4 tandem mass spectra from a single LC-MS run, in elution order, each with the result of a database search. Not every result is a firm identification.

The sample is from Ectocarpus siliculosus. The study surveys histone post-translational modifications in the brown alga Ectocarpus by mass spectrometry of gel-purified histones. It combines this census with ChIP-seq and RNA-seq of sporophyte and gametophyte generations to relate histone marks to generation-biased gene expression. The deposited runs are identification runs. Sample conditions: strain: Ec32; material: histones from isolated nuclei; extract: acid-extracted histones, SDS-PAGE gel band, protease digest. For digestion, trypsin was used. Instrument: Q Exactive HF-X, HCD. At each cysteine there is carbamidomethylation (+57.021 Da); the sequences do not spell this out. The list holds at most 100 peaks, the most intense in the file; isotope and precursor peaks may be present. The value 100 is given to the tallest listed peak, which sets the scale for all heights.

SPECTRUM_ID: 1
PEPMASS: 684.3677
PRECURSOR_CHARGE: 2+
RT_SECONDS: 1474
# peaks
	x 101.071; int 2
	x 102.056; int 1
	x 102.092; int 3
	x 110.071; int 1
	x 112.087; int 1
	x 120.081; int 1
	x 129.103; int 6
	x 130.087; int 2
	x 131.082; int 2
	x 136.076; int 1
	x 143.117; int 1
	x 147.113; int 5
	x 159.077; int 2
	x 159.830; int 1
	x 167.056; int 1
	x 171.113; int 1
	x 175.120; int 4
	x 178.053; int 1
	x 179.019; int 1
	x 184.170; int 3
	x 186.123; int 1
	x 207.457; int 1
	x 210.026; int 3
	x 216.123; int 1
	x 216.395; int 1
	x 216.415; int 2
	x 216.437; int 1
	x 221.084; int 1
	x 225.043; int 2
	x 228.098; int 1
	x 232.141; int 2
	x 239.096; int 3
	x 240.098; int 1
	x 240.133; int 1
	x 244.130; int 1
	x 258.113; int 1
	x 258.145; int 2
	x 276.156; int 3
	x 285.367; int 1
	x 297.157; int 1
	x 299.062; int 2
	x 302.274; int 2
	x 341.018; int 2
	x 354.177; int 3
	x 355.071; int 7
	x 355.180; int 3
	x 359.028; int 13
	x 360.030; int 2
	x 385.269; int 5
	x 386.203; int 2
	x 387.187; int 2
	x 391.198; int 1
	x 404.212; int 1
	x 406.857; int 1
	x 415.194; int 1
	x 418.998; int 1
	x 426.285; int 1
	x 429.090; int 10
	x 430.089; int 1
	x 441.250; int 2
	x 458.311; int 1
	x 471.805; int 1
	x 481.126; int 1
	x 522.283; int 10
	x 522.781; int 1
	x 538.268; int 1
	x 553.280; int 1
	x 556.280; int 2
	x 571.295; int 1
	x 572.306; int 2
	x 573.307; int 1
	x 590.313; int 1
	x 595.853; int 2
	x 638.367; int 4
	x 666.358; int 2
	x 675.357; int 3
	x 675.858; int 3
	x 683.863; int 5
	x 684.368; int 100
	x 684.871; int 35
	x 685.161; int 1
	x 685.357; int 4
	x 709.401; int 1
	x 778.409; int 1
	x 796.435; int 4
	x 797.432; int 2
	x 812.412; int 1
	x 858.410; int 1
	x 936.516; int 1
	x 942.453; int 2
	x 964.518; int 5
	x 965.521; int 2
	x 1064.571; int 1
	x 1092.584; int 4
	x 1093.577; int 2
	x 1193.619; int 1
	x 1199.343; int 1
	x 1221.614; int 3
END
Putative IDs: unassigned

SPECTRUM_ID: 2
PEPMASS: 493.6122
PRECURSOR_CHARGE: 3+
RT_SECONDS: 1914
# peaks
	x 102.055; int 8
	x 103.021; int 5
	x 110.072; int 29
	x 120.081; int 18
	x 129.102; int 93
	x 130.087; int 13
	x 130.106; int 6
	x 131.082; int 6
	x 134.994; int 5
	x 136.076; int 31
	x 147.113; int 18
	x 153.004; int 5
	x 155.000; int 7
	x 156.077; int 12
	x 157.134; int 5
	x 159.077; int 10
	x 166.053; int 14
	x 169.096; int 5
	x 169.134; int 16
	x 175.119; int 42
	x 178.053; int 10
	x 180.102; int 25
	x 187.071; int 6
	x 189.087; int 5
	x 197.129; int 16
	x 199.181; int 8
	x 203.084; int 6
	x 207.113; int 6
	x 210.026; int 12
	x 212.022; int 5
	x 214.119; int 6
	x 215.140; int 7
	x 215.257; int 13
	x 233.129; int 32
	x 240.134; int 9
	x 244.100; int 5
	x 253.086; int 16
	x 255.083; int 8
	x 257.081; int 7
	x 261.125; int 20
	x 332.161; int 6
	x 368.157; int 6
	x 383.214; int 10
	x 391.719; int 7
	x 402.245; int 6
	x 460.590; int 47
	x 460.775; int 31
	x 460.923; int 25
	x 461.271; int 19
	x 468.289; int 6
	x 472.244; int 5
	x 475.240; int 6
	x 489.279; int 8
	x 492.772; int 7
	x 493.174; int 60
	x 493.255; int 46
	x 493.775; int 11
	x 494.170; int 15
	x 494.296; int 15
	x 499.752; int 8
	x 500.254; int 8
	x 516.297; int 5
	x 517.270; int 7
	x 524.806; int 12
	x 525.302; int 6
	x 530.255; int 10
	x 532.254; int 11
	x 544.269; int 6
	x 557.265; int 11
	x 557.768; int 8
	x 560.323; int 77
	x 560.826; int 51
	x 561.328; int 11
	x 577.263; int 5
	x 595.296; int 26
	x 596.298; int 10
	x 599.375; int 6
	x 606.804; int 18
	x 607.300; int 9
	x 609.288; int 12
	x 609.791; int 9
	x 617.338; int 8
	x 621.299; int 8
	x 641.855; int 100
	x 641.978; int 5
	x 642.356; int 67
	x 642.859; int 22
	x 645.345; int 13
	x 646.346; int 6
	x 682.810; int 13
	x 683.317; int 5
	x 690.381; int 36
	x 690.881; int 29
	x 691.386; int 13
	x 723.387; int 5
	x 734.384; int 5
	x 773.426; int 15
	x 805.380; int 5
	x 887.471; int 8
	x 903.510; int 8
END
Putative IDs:
  VPYAQPAQRPPVR (prob. 98%)
Modifications: none | Molecular formula: C67H107N21O17 | Calculated monoisotopic mass: 1477.8154 Da | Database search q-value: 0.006 | Order not shown by the fragments: P6-R9, P10-V12
Fragment assignments:
ion	m/z
Y immonium	136.076
a2	169.134
y1	175.119
b2	197.129
int(PYA)	332.161
y12³⁺	460.590
y8²⁺	460.775
y12³⁺ isotope	460.923
y4	468.289
y9²⁺	524.806
y10²⁺	560.323
y10²⁺ isotope	560.826
y10²⁺ 2nd isotope	561.328
y11²⁺	641.855
y11²⁺ isotope	642.356
y11²⁺ 2nd isotope	642.859
y12²⁺	690.381
y12²⁺ isotope	690.881
y12²⁺ 2nd isotope	691.386
y8-NH3	903.510

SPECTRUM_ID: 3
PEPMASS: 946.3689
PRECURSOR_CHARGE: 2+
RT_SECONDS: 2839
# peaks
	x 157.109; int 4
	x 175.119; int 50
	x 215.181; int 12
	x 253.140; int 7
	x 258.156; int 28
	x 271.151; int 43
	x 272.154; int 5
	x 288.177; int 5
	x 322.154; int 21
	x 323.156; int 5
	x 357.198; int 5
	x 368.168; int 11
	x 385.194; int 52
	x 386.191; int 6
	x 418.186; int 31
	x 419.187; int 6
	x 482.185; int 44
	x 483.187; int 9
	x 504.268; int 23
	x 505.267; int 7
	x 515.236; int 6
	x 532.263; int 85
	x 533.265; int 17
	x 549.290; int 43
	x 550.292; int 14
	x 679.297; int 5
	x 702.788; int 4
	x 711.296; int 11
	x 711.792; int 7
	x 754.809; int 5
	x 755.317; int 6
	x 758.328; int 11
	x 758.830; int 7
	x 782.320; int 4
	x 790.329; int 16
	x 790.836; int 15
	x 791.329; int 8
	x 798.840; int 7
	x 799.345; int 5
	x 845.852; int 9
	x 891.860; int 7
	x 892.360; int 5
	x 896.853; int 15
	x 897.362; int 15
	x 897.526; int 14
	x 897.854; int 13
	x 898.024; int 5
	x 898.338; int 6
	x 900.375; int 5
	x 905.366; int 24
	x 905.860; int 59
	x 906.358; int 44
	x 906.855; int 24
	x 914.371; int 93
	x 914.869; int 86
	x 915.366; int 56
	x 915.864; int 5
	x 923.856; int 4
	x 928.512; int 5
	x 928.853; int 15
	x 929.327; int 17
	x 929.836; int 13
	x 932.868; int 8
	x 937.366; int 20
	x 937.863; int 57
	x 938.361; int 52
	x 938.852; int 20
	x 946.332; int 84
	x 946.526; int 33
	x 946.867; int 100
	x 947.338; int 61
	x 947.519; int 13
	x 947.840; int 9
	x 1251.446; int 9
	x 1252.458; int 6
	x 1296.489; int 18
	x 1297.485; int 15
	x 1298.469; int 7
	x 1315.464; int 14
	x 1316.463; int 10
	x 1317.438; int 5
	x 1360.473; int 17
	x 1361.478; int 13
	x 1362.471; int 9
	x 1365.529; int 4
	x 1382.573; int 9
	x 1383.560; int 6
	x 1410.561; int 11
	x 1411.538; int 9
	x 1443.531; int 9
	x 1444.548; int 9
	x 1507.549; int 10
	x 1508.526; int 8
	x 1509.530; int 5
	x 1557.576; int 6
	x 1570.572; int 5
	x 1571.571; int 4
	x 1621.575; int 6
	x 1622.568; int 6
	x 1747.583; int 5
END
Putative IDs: unidentified

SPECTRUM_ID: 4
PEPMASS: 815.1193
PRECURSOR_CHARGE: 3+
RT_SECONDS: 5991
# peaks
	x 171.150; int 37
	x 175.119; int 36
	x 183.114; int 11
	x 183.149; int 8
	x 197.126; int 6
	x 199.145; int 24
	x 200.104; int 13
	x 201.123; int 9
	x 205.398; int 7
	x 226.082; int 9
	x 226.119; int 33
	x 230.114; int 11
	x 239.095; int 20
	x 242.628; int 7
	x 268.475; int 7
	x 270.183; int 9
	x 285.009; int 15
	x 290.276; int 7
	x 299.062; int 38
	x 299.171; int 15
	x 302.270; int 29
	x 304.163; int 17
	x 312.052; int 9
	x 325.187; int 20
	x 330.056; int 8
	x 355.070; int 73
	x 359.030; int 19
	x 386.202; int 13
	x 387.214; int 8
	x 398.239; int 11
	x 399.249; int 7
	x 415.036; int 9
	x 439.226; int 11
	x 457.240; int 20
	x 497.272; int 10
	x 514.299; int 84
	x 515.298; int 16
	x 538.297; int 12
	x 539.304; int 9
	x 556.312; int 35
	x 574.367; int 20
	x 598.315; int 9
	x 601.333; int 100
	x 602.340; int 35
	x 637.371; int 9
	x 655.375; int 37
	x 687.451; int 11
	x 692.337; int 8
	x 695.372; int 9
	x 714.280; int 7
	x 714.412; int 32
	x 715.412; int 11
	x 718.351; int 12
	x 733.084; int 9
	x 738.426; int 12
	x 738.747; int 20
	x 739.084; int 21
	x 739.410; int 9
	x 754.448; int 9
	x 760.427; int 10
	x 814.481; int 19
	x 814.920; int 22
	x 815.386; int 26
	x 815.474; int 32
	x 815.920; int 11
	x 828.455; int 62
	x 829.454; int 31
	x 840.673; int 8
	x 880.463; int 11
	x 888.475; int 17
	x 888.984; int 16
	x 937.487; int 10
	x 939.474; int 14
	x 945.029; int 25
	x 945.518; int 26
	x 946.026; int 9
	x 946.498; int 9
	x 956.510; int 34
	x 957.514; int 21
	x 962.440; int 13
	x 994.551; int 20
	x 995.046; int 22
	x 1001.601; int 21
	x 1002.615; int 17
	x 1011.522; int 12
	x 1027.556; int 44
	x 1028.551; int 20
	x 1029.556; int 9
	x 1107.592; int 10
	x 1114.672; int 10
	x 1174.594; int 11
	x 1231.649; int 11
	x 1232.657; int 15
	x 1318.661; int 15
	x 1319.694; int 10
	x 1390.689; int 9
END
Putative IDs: unassigned